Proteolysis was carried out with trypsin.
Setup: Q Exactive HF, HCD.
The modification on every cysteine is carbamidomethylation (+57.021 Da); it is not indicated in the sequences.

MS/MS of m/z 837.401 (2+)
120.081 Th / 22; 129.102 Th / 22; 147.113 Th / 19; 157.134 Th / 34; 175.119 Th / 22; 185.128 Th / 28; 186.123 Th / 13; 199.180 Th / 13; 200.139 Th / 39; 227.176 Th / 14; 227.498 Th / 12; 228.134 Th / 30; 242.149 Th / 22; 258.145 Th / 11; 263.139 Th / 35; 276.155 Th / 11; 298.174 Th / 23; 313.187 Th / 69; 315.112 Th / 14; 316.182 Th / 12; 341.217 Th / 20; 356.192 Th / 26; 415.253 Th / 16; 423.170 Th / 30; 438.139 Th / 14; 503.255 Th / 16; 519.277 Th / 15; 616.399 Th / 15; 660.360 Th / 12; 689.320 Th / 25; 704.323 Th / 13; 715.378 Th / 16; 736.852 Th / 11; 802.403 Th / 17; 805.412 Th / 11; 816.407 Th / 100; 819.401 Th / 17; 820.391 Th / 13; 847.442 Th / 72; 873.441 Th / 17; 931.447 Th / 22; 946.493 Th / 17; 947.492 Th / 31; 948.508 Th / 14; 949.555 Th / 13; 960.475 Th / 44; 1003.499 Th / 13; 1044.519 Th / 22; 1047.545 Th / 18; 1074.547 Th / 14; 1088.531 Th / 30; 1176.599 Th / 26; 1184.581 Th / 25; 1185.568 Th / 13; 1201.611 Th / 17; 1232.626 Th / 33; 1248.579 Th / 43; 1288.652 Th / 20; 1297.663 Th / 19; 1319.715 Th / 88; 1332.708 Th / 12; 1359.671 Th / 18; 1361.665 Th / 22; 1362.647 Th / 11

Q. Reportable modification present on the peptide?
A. Yes. To be listed: an acetaldehyde adduct on the N-terminus.

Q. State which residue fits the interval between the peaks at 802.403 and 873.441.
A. The spacing comes out at 71.038. That corresponds to alanine (A), residue mass 71.037.

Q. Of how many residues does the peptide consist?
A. Residues: 15.

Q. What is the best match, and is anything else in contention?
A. {"[Delta:H(2)C(2)]-QCASLQSAIADAEQR": 0.90}

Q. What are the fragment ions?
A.
175.119 y1
503.255 y4
689.320 y6
802.403 y7
873.441 y8
960.475 y9
1088.531 y10
1201.611 y11
1288.652 y12
1359.671 y13
315.112 b2
1184.581 y11-NH3

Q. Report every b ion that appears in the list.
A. b2.

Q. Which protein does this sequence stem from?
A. Keratin, type II cytoskeletal 59 kDa, component IV (P04260), residues 12 to 26; the same sequence is also encoded elsewhere (other genes: 3).

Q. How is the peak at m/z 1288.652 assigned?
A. The peak at m/z 1288.652 comes from y12, that is, the last 12 residues (SLQSAIADAEQR), charge 1+.